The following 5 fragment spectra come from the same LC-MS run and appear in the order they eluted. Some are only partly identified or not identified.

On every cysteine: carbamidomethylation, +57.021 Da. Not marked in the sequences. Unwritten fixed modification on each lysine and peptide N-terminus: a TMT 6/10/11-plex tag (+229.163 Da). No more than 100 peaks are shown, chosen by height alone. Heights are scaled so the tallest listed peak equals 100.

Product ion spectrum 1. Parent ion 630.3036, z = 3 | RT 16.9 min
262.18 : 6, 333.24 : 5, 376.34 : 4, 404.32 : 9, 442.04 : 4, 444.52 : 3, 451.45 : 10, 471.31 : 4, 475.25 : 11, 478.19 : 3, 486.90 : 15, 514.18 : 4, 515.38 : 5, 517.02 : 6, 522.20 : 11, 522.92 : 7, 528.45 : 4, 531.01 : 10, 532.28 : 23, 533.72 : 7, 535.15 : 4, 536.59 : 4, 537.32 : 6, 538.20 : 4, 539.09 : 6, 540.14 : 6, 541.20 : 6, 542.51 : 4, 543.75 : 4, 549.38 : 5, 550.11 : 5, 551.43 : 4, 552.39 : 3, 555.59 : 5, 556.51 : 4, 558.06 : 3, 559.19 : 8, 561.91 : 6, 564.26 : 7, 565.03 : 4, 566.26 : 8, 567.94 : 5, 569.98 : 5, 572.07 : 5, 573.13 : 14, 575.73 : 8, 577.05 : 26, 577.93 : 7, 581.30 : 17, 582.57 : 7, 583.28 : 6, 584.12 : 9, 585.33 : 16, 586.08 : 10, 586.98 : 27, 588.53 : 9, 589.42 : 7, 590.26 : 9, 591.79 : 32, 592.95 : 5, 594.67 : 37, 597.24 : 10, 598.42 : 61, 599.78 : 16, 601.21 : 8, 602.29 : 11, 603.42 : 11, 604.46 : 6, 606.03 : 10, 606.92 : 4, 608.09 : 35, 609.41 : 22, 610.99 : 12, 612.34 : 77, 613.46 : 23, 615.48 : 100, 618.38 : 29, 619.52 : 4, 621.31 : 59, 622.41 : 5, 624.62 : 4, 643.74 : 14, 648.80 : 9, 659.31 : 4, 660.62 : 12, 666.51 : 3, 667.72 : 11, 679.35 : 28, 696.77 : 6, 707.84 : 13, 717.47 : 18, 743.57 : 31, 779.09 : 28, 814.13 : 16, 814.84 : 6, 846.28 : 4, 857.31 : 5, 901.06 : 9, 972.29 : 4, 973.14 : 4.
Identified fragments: y(2) = 262.18; y(3) = 333.24; y(4) = 404.32; y(5) = 475.25; y(6) = 532.28; y(7) = 603.42; y(9) = 717.47; y(14)²⁺ = 566.26; b(10)²⁺ = 486.90; b(11)²⁺ = 522.20; b(12)²⁺ = 586.98; b(13)²⁺ = 615.48; b(14)²⁺ = 643.74; b(15)²⁺ = 679.35; b(16)²⁺ = 707.84; b(17)²⁺ = 743.57; b(18)²⁺ = 779.09; y(7)-H2O = 585.33
Leading candidate: EGGGGGDAAAAEGGAGAAASR
Confidence: 90%
Bonds covered: 11 of 20 | Observed mass: 1887.889 Da

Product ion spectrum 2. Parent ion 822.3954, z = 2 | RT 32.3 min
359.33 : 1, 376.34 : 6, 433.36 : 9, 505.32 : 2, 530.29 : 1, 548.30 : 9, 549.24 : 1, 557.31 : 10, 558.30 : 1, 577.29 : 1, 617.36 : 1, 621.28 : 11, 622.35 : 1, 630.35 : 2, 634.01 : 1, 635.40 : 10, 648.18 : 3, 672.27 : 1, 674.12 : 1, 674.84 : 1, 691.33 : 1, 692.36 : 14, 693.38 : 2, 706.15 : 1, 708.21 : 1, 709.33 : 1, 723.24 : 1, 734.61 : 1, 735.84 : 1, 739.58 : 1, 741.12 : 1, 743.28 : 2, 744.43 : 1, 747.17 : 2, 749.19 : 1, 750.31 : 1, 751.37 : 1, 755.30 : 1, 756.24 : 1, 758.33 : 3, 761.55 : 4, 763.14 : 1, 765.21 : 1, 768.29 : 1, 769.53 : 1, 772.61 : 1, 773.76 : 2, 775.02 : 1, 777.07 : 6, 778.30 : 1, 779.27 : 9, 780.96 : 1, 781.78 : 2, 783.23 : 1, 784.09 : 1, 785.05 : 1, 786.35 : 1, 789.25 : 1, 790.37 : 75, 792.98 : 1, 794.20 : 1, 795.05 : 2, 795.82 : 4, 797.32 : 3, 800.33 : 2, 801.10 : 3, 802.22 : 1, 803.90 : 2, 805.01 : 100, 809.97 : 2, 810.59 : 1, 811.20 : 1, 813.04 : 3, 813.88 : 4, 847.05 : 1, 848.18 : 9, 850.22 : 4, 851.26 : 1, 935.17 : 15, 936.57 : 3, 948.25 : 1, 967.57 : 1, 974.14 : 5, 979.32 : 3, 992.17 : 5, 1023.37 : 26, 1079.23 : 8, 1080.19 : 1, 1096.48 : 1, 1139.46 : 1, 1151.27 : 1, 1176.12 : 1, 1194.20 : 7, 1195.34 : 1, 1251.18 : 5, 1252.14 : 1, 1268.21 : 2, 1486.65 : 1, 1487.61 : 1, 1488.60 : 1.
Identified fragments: y(1) = 376.34; y(4) = 797.32; y(6) = 1023.37; b(3) = 621.28; y(4)-H2O = 779.27; b(3) M+1 = 622.35
Leading candidate: EM[Oxidation]DPEYEEK
Confidence: 55%
Close rivals: PYECAECEK, probability 10%; another sequence or form, probability 35%
The evidence is split between these peptides.
Observed mass: 1642.776 Da

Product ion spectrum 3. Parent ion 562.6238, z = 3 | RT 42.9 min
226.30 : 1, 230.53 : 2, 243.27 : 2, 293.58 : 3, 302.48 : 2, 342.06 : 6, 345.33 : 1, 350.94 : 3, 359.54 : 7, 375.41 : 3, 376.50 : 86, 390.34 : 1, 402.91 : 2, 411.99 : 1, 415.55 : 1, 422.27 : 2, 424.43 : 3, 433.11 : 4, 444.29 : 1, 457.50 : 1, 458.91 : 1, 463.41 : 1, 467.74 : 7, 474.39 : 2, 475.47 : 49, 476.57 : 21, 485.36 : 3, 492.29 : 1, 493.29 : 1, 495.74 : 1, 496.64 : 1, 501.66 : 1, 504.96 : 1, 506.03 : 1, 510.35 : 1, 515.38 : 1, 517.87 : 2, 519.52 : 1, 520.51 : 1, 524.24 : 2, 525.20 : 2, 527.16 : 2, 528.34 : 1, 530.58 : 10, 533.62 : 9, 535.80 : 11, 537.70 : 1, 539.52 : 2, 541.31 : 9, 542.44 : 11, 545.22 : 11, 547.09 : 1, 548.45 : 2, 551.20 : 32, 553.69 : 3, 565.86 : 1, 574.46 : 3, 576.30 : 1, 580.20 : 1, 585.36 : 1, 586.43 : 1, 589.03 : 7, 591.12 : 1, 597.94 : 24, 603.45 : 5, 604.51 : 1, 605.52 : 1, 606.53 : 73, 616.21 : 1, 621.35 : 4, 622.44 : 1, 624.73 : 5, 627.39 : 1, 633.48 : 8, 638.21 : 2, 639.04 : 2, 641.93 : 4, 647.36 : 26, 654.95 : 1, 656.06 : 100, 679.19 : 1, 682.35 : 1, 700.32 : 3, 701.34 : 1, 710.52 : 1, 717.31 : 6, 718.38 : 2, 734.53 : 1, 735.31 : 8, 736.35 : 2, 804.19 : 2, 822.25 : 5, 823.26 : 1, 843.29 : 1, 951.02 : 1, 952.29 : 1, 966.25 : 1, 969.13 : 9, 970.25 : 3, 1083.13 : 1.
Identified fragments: y(1) = 376.50; y(2) = 475.47; y(3) = 603.45; y(8)²⁺ = 597.94; b(3) = 621.35; b(4) = 735.31; b(5) = 822.25; b(6) = 969.13; b(6)²⁺ = 485.36; b(7)²⁺ = 542.44; b(8)²⁺ = 606.53; b(9)²⁺ = 656.06; y(4)-NH3 = 700.32; y(7)²⁺ or b(7)-H2O²⁺ = 533.62; y(2) M+1 = 476.57; y(3) M+1 = 604.51; b(3) M+1 = 622.44; y(4)-NH3 M+1 = 701.34; b(4) M+1 = 736.35; b(5) M+1 = 823.26; b(6) M+1 = 970.25
Leading candidate: DFENSM[Oxidation]NQVK
Confidence: 99%
Bonds covered: 8 of 9 | Observed mass: 1684.850 Da

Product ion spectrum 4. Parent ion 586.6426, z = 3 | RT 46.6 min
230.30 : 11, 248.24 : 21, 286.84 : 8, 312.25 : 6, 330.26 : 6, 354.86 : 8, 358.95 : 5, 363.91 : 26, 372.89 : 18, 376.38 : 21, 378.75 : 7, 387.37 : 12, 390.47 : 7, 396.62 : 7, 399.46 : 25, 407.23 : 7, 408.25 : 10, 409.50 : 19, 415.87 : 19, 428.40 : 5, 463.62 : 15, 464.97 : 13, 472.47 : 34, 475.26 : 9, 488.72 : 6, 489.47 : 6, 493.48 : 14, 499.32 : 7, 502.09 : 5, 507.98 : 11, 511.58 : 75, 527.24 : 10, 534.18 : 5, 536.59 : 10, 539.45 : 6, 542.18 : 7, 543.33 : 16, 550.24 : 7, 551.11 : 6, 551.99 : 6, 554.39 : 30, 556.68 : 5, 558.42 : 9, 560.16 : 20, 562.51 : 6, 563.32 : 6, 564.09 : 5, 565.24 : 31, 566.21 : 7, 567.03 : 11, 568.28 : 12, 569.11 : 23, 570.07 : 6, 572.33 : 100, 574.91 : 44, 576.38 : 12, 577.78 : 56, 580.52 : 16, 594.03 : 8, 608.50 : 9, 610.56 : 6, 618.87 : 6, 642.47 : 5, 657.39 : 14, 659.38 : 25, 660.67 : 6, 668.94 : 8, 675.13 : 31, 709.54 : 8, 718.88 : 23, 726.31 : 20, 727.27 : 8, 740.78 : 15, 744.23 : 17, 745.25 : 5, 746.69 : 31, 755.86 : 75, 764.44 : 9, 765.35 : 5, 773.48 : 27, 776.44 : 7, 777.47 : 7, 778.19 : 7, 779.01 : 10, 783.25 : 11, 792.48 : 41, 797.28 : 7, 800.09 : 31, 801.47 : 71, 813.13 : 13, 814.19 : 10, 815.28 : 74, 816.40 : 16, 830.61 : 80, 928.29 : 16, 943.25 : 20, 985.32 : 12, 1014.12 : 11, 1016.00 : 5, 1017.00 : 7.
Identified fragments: y(2) = 312.25; y(3) = 475.26; y(4) = 572.33; y(4)²⁺ = 286.84; y(5) = 659.38; y(6) = 773.48; y(6)²⁺ = 387.37; y(7) = 830.61; y(7)²⁺ = 415.87; y(8)²⁺ = 472.47; y(9)²⁺ = 507.98; y(11)²⁺ = 608.50; b(2) = 428.40; b(3) = 543.33; b(4) = 657.39; b(6) = 815.28; b(7)²⁺ = 464.97; b(8)²⁺ = 493.48; b(10)²⁺ = 594.03; b(13)²⁺ = 792.48; y(4)-H2O = 554.39; b(6) M+1 = 816.40
Leading candidate: VVDNSALGNSPYHR
Confidence: 99%
Bonds covered: 12 of 13 | Observed mass: 1756.906 Da

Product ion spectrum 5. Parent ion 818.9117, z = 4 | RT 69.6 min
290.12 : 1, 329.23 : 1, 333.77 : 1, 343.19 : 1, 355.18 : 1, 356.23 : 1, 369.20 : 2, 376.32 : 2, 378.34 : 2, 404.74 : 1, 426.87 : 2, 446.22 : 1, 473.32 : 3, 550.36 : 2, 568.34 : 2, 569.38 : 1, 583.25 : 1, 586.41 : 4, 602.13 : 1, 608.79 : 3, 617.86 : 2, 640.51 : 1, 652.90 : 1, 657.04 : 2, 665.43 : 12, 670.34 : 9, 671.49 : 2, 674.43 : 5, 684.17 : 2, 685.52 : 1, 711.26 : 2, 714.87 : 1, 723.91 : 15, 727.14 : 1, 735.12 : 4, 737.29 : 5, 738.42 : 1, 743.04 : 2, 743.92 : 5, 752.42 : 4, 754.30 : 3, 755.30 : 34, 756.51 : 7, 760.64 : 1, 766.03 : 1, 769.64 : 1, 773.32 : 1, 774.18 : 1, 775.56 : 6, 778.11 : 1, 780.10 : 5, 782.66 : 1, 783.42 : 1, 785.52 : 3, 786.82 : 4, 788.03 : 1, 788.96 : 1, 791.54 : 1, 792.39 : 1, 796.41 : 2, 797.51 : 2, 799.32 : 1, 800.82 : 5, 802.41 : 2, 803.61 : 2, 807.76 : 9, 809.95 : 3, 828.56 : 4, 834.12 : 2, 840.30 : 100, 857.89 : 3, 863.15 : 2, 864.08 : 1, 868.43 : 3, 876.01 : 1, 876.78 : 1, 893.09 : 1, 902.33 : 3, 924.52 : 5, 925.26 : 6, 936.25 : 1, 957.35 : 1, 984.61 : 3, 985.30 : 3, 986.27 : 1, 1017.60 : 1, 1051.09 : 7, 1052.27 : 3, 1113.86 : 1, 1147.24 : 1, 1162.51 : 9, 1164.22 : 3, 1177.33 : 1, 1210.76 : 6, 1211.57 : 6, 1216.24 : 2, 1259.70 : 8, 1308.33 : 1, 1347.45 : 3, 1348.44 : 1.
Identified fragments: y(6) = 670.34; y(7) = 785.52; y(11) = 1211.57; y(13)²⁺ = 828.56; y(19)²⁺ = 1162.51; y(20)³⁺ = 807.76; y(21)²⁺ = 1259.70; y(21)³⁺ = 840.30; b(4) = 684.17; b(5) = 755.30; y(6) M+1 = 671.49
Leading candidate: SEHTAPPPEEPTDKSPEAEDPLGVER
Confidence: 99%
Bonds covered: 8 of 25 | Observed mass: 3271.618 Da

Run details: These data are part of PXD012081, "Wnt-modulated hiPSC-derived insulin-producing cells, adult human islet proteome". Derived from Homo sapiens. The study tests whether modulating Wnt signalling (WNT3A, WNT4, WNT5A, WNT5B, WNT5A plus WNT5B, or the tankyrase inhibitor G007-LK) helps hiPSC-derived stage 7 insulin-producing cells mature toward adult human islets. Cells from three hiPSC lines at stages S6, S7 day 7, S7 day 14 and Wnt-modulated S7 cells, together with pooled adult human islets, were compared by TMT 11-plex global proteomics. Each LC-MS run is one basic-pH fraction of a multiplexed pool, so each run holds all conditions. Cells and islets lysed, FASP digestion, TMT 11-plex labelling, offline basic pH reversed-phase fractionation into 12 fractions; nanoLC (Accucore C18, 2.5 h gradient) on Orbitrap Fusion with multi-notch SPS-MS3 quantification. The sample: run type: fraction series; material: hiPSC-derived pancreatic endocrine cells and adult pancreatic islets (mixed in TMT pool); extract: basic pH reversed-phase peptide fraction. Digestion protease: trypsin. For these measurements the instrument was Orbitrap Fusion and fragmentation was done by CID. Expect fragment mass errors of up to 0.5 m/z.